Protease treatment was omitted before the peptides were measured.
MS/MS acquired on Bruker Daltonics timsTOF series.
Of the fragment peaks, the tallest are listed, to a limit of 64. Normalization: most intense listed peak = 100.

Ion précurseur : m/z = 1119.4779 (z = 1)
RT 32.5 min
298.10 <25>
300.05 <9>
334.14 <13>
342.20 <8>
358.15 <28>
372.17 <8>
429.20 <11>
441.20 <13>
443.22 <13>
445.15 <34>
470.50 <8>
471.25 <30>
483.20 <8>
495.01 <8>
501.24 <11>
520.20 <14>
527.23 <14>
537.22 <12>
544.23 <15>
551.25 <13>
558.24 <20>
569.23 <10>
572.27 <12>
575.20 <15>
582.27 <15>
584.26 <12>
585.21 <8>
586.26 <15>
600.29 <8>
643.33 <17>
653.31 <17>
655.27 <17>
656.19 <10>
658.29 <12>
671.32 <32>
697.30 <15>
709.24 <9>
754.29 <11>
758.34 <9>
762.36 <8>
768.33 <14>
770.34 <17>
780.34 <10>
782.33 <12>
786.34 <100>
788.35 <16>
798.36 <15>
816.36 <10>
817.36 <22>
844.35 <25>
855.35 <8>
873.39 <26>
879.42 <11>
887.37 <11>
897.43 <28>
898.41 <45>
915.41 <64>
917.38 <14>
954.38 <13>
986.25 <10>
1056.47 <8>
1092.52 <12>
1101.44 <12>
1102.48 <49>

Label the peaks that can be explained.
334.14: y2
520.20: y4
358.15: b3
471.25: b4
600.29: b5
671.32: b6
786.34: b7
915.41: b8
873.39: y7-H2O
582.27: b5-H2O
653.31: b6-H2O
768.33: b7-H2O
643.33: a6
1101.44: precursor-H2O
1102.48: precursor-NH3
372.17: int. EEL
445.15: int. EADE

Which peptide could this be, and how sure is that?
VEELEADEW
Match probability: 99%

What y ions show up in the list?
y2 and y4.